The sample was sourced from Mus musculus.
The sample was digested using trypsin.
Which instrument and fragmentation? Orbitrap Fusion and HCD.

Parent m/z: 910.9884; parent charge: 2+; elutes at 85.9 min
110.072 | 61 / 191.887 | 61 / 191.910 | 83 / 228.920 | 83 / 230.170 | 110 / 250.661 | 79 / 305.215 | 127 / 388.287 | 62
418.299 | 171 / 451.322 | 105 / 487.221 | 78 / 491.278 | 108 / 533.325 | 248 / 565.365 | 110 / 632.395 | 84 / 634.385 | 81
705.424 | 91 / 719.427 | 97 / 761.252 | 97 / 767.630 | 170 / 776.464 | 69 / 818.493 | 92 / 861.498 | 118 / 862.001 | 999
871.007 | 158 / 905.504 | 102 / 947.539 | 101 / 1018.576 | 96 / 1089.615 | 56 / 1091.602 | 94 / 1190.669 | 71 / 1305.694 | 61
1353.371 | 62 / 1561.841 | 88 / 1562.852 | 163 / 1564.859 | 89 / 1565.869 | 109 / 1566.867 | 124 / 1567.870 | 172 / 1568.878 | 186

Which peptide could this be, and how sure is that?
[TMTpro]-IDVSVEAAS[Phospho]GGK[TMTpro] (99%)

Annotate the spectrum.
p-H3PO4++ 862.001, b2 533.325, b1 418.299, tag ion 305.215, y3 565.365, y1 451.322, y7-H3PO4 905.504, b6 947.539, b4 719.427, b7 1018.576, y9-H3PO4 1091.602, b5 818.493, y5-H3PO4 705.424, b3 632.395, y4-H3PO4 634.385, y10-H3PO4 1190.669, y6-H3PO4 776.464, y11-H3PO4 1305.694, b8 1089.615

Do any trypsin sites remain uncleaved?
Zero.

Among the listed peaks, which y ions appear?
y1 and y3.